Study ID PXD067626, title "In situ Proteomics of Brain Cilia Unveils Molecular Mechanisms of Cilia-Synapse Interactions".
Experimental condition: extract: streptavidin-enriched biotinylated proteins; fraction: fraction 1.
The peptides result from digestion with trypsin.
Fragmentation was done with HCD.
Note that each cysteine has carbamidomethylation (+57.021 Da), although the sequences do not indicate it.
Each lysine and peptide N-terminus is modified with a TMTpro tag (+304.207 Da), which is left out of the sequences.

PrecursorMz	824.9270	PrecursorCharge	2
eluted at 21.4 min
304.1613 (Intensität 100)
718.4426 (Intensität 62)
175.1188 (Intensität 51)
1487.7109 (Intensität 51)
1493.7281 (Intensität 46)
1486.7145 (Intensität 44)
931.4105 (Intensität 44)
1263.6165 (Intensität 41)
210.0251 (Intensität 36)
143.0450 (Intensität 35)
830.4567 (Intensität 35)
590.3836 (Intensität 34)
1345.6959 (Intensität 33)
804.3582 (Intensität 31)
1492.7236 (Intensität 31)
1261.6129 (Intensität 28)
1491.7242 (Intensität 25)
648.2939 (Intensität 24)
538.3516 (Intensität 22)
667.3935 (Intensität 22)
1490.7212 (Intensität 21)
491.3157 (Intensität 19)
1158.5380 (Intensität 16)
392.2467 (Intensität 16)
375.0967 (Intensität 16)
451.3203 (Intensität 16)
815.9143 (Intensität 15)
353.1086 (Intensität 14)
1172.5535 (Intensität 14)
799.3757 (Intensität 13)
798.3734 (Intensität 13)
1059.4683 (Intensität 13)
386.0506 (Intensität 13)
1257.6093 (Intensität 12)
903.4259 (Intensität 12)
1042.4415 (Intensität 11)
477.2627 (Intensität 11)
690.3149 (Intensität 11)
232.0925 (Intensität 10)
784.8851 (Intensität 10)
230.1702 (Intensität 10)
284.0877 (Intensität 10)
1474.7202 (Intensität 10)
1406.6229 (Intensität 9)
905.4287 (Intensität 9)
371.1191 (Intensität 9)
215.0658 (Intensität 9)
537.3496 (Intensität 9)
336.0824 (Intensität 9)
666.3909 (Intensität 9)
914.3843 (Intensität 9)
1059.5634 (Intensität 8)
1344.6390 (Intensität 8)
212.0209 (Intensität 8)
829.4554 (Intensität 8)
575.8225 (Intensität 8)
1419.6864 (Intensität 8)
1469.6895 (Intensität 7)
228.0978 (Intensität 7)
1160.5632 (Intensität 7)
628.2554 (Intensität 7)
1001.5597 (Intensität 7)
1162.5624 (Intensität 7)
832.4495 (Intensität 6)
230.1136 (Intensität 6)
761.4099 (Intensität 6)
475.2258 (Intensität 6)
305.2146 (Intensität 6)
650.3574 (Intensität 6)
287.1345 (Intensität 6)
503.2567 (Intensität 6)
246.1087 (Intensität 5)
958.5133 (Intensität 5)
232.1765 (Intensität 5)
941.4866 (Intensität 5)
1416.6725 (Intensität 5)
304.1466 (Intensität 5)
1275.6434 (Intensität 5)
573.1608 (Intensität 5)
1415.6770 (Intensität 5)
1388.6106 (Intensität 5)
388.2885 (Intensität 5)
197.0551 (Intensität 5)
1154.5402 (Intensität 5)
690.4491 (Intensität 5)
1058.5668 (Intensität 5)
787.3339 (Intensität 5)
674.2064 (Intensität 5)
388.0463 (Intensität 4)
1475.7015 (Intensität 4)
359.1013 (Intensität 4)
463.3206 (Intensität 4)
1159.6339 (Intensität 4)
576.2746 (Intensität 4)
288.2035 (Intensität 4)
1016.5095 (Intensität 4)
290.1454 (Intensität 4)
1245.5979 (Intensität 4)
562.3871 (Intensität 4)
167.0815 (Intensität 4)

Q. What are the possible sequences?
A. SVVQPGEGTADER
Conf.: 0.99

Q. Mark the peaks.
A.
ion	m/z
y2	304.16
b4	718.44
y1	175.12
y9	931.41
b3	590.38
b11	1345.70
y6	648.29
b2	491.32
y11	1158.54
b1	392.25
p-H2O++	815.91
y10	1059.47
y12	1257.61
y10-NH3	1042.44
y9-NH3	914.38
b7	1001.56
GTA internal	230.11
whole tag	305.21
y2-NH3	287.13
a4	690.45
a2	463.32
b9	1159.63
a3	562.39

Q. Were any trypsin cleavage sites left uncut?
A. None present.

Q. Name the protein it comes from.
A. Regulating synaptic membrane exocytosis protein 1 (Rims1, Q99NE5), residues 318 to 330.